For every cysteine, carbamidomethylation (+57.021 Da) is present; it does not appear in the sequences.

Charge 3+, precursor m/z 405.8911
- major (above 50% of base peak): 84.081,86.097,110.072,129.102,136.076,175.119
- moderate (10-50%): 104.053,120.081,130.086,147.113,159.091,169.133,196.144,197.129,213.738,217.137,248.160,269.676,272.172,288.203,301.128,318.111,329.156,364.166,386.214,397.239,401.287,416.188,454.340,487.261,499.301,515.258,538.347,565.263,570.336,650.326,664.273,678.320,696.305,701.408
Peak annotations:
y1 +R	175.119
y2 +L	288.203
y3 +I	401.287
y4 +H	538.347
y4++	269.676
y5 +Y	701.408
b3 +RGD	329.156
b4 +S	416.188
b5 +V	515.258
b6 +Y	678.320
a5	487.261
a6	650.326
YH internal	301.128
imm L/I	86.097
imm H	110.072
imm Y	136.076
Proposed peptide: RGDSVYHILR, 0.99
Mods: none
Molecular formula: C53H86N18O15
Calculated monoisotopic mass: 1214.6520 Da
Share of listed intensity explained: 54%
Bonds covered: 7 of 9
Precursor neutral mass: 1214.651 Da

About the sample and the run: Derived from Dreissena polymorpha. Enzyme: trypsin. Run on Q Exactive.